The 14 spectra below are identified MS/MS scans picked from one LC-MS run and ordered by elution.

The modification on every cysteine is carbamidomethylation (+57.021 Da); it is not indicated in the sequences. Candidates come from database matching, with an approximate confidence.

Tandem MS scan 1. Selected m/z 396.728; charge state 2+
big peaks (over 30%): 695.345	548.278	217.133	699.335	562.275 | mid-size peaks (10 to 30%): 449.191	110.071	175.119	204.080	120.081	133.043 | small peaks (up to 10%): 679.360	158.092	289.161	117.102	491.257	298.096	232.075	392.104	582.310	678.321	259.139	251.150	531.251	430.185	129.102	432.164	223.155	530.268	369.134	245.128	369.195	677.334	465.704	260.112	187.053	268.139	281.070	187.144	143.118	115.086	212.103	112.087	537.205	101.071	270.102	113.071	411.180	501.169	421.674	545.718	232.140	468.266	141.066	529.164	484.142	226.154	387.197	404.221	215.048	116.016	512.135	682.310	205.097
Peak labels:
ion	m/z
y1 +R	175.119
y2 +G	232.140
y3 +H	369.195
y4 +V	468.266
y5 +N	582.310
y6 +P	679.360
y1-NH3	158.092
immonium H	110.071
immonium R-NH3	112.087
Top hit: LPNVHGR 90%
Calculated mass: 791.4402 Da; Explained intensity: 11%; Order not fixed by the main ion series: none

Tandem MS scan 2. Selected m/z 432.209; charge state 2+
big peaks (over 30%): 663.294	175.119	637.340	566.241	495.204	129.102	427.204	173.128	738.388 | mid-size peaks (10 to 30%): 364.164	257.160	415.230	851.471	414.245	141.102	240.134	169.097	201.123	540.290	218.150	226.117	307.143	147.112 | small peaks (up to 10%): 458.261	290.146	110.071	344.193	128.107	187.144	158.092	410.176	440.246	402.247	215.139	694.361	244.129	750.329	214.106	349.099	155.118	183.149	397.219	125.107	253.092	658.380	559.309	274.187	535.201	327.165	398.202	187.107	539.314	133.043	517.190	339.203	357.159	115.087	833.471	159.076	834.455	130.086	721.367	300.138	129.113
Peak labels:
ion	m/z
y1 +K	147.112
y2 +C	307.143
y3 +G	364.164
y4 +M	495.204
y5 +A	566.241
y6 +P	663.294
y7 +S	750.329
b2 +LS	201.123
y1-H2O	129.102
y1-NH3	130.086
a2	173.128
PAM internal	300.138
MGC internal	349.099
PAMG internal	357.159
PAMGC internal	517.190
immonium C(cam)	133.043
Top hit: LSPAMGCK 99%
Calculated mass: 862.4041 Da; Explained intensity: 39%; Order not fixed by the main ion series: none

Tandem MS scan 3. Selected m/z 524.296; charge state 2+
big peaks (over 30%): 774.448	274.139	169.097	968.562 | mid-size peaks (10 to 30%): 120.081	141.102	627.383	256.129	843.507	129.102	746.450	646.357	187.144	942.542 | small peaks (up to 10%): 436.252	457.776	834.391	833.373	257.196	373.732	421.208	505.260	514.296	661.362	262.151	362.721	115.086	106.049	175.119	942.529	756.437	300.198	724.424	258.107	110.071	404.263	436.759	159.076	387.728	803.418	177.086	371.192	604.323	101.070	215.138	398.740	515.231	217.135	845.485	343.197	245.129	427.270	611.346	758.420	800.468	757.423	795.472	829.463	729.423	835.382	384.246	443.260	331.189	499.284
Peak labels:
ion	m/z
y1 +S	106.049
y2 +A	177.086
y3 +P	274.139
y4 +F	421.208
b2 +KK	257.196
b4 +GE	443.260
b5 +A	514.296
b6 +L	627.383
b7 +F	774.448
b7++	387.728
b8++ +P	436.252
b9 +A	942.542
y2-H2O	159.076
y3-H2O	256.129
b7-H2O	756.437
b7-NH3	757.423
a7	746.450
PA-CO internal	141.102
PA internal	169.097
FP internal	245.129
GEA internal	258.107
GEAL internal	371.192
immonium F	120.081
Top hit: KKGEALFPAS 99%
Calculated mass: 1046.5760 Da; Explained intensity: 61%; Order not fixed by the main ion series: G3-E4

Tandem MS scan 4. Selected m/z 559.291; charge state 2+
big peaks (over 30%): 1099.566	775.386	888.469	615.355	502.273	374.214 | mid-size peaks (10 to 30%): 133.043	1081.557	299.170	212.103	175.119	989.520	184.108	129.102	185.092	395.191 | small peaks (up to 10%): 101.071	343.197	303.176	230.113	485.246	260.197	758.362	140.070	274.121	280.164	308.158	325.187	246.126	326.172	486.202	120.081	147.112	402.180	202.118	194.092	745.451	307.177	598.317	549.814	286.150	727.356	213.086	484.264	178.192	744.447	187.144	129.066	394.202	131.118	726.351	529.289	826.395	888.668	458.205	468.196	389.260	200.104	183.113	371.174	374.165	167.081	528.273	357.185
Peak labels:
ion	m/z
y1 +R	175.119
y2 +Q	303.176
y3 +A	374.214
y4 +Q	502.273
y5 +L	615.355
y6 +C	775.386
y7 +L	888.469
y8 +T	989.520
b2 +QT	230.113
b3 +L	343.197
y2-NH3	286.150
y3-NH3	357.185
y4-H2O	484.264
y4-NH3	485.246
y6-NH3	758.362
b2-H2O	212.103
b2-NH3	213.086
b3-H2O	325.187
b3-NH3	326.172
b4-NH3	486.202
a1	101.071
a2	202.118
QA internal	200.104
LC-CO internal	246.126
LC internal	274.121
CLQ internal	402.180
immonium C(cam)	133.043
Top hit: QTLCLQAQR 99%
Calculated mass: 1116.5710 Da; Explained intensity: 61%; Order not fixed by the main ion series: none

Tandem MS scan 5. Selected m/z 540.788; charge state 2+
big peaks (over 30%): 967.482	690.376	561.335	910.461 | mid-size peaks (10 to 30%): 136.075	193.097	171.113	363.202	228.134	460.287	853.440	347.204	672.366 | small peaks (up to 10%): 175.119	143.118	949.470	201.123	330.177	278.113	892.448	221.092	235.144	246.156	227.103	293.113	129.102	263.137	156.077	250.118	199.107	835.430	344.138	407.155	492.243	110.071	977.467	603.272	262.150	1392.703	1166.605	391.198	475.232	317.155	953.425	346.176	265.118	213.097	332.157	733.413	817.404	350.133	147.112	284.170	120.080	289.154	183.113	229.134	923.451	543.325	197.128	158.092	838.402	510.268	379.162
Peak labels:
ion	m/z
y1 +R	175.119
y2 +A	246.156
y3 +T	347.204
y4 +I	460.287
y5 +T	561.335
y6 +E	690.376
y7 +Y	853.440
y8 +G	910.461
y9 +G	967.482
b2 +LG	171.113
b3 +G	228.134
b4 +Y	391.198
y1-NH3	158.092
y3-NH3	330.177
y5-H2O	543.325
y6-H2O	672.366
y8-H2O	892.448
y9-H2O	949.470
b6-H2O	603.272
b8-H2O	817.404
a2	143.118
a4	363.202
GY-CO internal	193.097
GY internal	221.092
YE-CO internal	265.118
GGY internal	278.113
YE internal	293.113
GYE internal	350.133
GGYE internal	407.155
immonium Y	136.075
b3 13C	229.134
Top hit: LGGYETITAR 99%
Calculated mass: 1079.5611 Da; Explained intensity: 85%; Order not fixed by the main ion series: none

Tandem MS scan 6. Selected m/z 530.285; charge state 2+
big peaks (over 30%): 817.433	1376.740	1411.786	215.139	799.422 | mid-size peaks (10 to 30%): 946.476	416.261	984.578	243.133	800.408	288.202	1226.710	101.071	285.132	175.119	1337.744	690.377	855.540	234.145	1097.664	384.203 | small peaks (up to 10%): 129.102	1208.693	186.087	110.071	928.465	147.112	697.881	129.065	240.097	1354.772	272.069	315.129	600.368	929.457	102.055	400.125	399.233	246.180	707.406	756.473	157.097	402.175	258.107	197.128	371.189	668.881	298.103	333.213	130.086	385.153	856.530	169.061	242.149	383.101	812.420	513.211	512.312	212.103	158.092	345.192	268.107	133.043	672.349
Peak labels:
ion	m/z
y1 +R	175.119
y2 +L	288.202
y3 +Q	416.261
y5++ +CL	345.192
y6 +Q	817.433
y7 +E	946.476
b2 +LE	243.133
b3 +Q	371.189
y1-NH3	158.092
y3-NH3	399.233
y5-NH3	672.349
y6-NH3	800.408
y7-H2O	928.465
y7-NH3	929.457
b4-H2O	513.211
a2	215.139
EQ-H2O internal	240.097
LQ internal	242.149
EQ internal	258.107
immonium Q	101.071
immonium E	102.055
immonium C(cam)	133.043
Top hit: LEQCLQLR 99%
Calculated mass: 1058.5543 Da; Explained intensity: 45%; Order not fixed by the main ion series: C4-L5

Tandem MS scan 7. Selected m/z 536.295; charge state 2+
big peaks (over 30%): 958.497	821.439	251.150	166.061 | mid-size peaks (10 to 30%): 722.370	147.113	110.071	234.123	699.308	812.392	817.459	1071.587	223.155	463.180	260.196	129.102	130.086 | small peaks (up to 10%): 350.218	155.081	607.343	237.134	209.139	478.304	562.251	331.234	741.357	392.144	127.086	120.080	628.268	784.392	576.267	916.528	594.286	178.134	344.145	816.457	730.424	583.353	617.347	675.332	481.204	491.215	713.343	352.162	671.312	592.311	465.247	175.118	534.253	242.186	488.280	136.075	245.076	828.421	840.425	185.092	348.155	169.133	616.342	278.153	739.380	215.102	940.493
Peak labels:
ion	m/z
y1 +K	147.113
y2 +L	260.196
y3 +A	331.234
y4 +F	478.304
y5 +E	607.343
y6 +D	722.370
y7 +V	821.439
y8 +H	958.497
b2 +IH	251.150
b3 +V	350.218
b4 +D	465.247
b5 +E	594.286
b6 +F	741.357
b7 +A	812.392
y1-H2O	129.102
y1-NH3	130.086
y2-H2O	242.186
y8-H2O	940.493
a2	223.155
a7	784.392
precursor	1071.587
HV-CO internal	209.139
VD internal	215.102
HV internal	237.134
DE internal	245.076
VDE internal	344.145
EFA internal	348.155
HVD internal	352.162
DEF internal	392.144
DEFA internal	463.180
HVDE internal	481.204
VDEF internal	491.215
immonium H	110.071
immonium F	120.080
Top hit: IHVDEFALK 99%
Calculated mass: 1070.5760 Da; Explained intensity: 74%; Order not fixed by the main ion series: none

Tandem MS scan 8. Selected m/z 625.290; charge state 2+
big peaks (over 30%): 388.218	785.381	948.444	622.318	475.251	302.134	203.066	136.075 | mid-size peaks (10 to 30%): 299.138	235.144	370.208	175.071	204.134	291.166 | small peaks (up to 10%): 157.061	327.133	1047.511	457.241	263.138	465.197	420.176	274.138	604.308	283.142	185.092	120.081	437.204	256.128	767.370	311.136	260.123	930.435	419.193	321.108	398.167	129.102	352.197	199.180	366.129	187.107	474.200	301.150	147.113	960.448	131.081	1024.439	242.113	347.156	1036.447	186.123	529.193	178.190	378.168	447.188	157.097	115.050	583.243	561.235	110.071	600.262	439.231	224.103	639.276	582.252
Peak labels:
ion	m/z
y1 +K	147.113
y2 +G	204.134
y3 +S	291.166
y4 +P	388.218
y5 +S	475.251
y6 +F	622.318
y7 +Y	785.381
y8 +Y	948.444
y9 +V	1047.511
b2 +SD	203.066
b3 +V	302.134
b4 +Y	465.197
y1-H2O	129.102
y2-H2O	186.123
y2-NH3	187.107
y4-H2O	370.208
y5-H2O	457.241
y6-H2O	604.308
y7-H2O	767.370
y8-H2O	930.435
b4-H2O	447.188
a2	175.071
a3	274.138
a4	437.204
SP-CO internal	157.097
SP internal	185.092
PSG-H2O internal	224.103
VY-CO internal	235.144
PSG internal	242.113
VY internal	263.138
YF-CO internal	283.142
YY-CO internal	299.138
YF internal	311.136
YY internal	327.133
DVY internal	378.168
YFS internal	398.167
FSPS internal	419.193
YYF internal	474.200
YYFS internal	561.235
immonium F	120.081
immonium Y	136.075
Top hit: SDVYYFSPSGK 99%
Calculated mass: 1248.5663 Da; Explained intensity: 91%; Order not fixed by the main ion series: S1-D2

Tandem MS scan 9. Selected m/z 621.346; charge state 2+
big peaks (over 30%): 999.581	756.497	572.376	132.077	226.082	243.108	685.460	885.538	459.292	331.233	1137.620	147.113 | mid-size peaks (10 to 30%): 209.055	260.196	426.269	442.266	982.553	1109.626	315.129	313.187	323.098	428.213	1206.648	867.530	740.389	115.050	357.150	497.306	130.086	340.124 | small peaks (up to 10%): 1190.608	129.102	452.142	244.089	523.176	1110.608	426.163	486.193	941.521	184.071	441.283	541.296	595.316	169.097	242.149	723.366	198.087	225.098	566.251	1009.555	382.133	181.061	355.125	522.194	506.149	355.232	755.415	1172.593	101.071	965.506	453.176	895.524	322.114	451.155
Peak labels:
ion	m/z
y1 +K	147.113
y2 +I	260.196
y3 +A	331.233
y4 +Q	459.292
y5 +L	572.376
y6 +L	685.460
y7 +A	756.497
y8 +E	885.538
y9 +N	999.581
b2 +NQ	243.108
b3 +N	357.150
b4 +E	486.193
y1-H2O	129.102
y1-NH3	130.086
y4-H2O	441.283
y4-NH3	442.266
y8-H2O	867.530
y9-NH3	982.553
y10-H2O	1109.626
y10-NH3	1110.608
b2-H2O	225.098
b2-NH3	226.082
b3-NH3	340.124
LQ internal	242.149
LQA internal	313.187
NEA internal	315.129
LLQ internal	355.232
ALLQ internal	426.269
NEAL internal	428.213
immonium Q	101.071
Top hit: NQNEALLQAIK 99%
Calculated mass: 1240.6776 Da; Explained intensity: 69%; Order not fixed by the main ion series: N1-Q2

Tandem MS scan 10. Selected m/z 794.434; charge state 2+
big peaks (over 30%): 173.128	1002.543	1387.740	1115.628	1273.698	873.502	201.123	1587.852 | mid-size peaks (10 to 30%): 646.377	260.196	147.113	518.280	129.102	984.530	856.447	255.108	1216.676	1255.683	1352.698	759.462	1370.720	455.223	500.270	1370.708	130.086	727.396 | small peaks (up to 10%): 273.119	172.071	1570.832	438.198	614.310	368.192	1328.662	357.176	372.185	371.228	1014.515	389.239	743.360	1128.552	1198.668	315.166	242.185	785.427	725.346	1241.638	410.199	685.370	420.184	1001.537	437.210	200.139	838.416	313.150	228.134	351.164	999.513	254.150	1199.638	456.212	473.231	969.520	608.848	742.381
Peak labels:
ion	m/z
y1 +K	147.113
y2 +L	260.196
y3 +E	389.239
y4 +E	518.280
y5 +K	646.377
y6 +L	759.462
y7 +N	873.502
y8 +E	1002.543
y9 +I	1115.628
y10 +T	1216.676
y10++	608.848
y11 +G	1273.698
y12 +N	1387.740
b2 +SL	201.123
b3 +N	315.166
b4 +G	372.185
b5 +T	473.231
b12	1328.662
y1-H2O	129.102
y1-NH3	130.086
y2-H2O	242.185
y3-H2O	371.228
y4-H2O	500.270
y8-H2O	984.530
y10-H2O	1198.668
y11-H2O	1255.683
y12-NH3	1370.720
y12-H2O++	685.370
b5-H2O	455.223
b5-NH3	456.212
a2	173.128
precursor-H2O++	785.427
precursor	1587.852
NG internal	172.071
LN-CO internal	200.139
LN internal	228.134
NGT-H2O internal	255.108
NGT internal	273.119
IEN internal	357.176
Top hit: SLNGTIENLKEELK 99%
Calculated mass: 1586.8516 Da; Explained intensity: 82%; Order not fixed by the main ion series: S1-L2

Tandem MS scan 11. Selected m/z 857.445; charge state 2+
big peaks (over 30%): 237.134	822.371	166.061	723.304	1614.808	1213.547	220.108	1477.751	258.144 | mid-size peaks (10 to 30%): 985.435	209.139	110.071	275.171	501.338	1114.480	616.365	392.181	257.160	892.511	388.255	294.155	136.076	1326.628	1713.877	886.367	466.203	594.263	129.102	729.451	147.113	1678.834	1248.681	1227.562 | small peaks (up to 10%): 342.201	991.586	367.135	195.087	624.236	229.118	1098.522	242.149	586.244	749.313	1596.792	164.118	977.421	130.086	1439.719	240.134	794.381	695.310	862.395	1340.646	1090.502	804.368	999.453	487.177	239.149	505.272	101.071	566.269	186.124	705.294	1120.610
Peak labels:
ion	m/z
y1 +K	147.113
y2 +Q	275.171
y3 +L	388.255
y4 +L	501.338
y5 +D	616.365
y6 +I	729.451
y7 +Y	892.511
y8 +V	991.586
y11 +GAE	1248.681
y14 +GGD	1477.751
y15 +H	1614.808
b2 +VH	237.134
b3 +G	294.155
b5 +GD	466.203
b7 +GA	594.263
b8 +E	723.304
b9 +V	822.371
b10 +Y	985.435
b11 +I	1098.522
b12 +D	1213.547
b13 +L	1326.628
b14 +L	1439.719
y1-H2O	129.102
y1-NH3	130.086
y2-H2O	257.160
y2-NH3	258.144
y15-H2O	1596.792
b8-H2O	705.294
b9-H2O	804.368
a2	209.139
a7	566.269
a8	695.310
a9	794.381
precursor	1713.877
HG internal	195.087
EV internal	229.118
LQ internal	242.149
IDL internal	342.201
HGGD internal	367.135
EVY internal	392.181
immonium Q	101.071
immonium H	110.071
immonium Y	136.076
Top hit: VHGGDGAEVYIDLLQK 99%
Calculated mass: 1712.8733 Da; Explained intensity: 78%; Order not fixed by the main ion series: G4-D5, G6-A7

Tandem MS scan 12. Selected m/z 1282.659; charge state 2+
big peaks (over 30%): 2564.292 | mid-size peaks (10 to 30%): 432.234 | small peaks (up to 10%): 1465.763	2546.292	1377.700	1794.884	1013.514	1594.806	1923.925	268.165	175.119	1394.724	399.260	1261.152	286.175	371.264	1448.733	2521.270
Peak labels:
ion	m/z
y1 +R	175.119
y3 +AW	432.234
y8	1013.514
y12	1394.724
y13 +A	1465.763
y14 +E	1594.806
y16 +AE	1794.884
y17 +E	1923.925
b3 +LTA	286.175
b4 +I	399.260
y13-NH3	1448.733
b3-H2O	268.165
a4	371.264
precursor	2564.292
Top hit: LTAIIEEAEEAPGARPQLQDAWR 90%
Calculated mass: 2563.3031 Da; Explained intensity: 92%; Order not fixed by the main ion series: L1-A3, I5-E6, A8-E9, P12-R15, P16-D20, A21-W22

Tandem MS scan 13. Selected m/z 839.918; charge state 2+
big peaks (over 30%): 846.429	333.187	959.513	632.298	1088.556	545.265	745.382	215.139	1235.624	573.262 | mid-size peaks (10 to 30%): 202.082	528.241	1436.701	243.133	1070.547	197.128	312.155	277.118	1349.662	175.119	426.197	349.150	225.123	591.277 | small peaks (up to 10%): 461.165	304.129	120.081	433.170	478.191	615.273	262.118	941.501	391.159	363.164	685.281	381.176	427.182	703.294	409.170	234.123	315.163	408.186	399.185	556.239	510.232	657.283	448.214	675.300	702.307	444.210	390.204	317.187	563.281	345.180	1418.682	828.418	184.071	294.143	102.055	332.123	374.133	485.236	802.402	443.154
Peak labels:
ion	m/z
y1 +R	175.119
y3 +GT	333.187
y4 +D	448.214
y5 +P	545.265
y6 +S	632.298
y7 +L	745.382
y8 +T	846.429
y9 +L	959.513
y10 +E	1088.556
y11 +F	1235.624
y12 +N	1349.662
y13 +S	1436.701
b2 +EL	243.133
b4 +SN	444.210
b5 +F	591.277
y5-NH3	528.241
y6-NH3	615.273
y8-H2O	828.418
y9-H2O	941.501
y10-H2O	1070.547
y13-H2O	1418.682
b2-H2O	225.123
b3-H2O	312.155
b4-H2O	426.197
b4-NH3	427.182
b5-H2O	573.262
b6-H2O	702.307
b6-NH3	703.294
a1	102.055
a2	215.139
a5	563.281
SN-H2O internal	184.071
SN internal	202.082
NF-CO internal	234.123
NF internal	262.118
FE internal	277.118
LSN internal	315.163
SNF internal	349.150
FEL internal	390.204
NFE internal	391.159
SNFE internal	478.191
immonium F	120.081
Top hit: ELSNFELTLSPDGTR 99%
Calculated mass: 1677.8210 Da; Explained intensity: 89%; Order not fixed by the main ion series: E1-L2, G13-T14

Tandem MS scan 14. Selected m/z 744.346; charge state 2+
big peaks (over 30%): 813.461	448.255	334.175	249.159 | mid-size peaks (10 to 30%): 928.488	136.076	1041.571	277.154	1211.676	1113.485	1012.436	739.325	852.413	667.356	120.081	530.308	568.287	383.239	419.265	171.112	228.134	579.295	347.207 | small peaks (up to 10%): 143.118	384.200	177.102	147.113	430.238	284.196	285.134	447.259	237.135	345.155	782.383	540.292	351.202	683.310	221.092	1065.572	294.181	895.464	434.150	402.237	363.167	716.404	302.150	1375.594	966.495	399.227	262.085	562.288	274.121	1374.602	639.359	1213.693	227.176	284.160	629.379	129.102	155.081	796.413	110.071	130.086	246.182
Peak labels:
ion	m/z
y1 +K	147.113
y2 +F	294.181
y3 +G	351.202
y4 +P	448.255
y5 +M	579.295
y6 +C	739.325
y7 +L	852.413
y8 +C	1012.436
y9 +T	1113.485
y12 +GGF	1374.602
b2 +IG	171.112
b3 +G	228.134
y1-H2O	129.102
y1-NH3	130.086
y2-NH3	277.154
y3-NH3	334.175
a2	143.118
PG internal	155.081
TC internal	262.085
CL internal	274.121
PGF internal	302.150
GGFT internal	363.167
CLC internal	434.150
immonium F	120.081
y12 13C	1375.594
Top hit: IGGFTCLCMPGFK 99%
Calculated mass: 1486.6771 Da; Explained intensity: 44%; Order not fixed by the main ion series: none

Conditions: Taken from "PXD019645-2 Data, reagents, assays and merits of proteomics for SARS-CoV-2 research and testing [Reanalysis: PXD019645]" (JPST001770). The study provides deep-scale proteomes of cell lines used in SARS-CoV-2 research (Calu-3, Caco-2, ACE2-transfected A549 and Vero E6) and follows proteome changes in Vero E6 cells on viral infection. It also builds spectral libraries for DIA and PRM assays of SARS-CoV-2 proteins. Proteins were subjected to digestion with trypsin. The mass spectrometer was Orbitrap Fusion Lumos.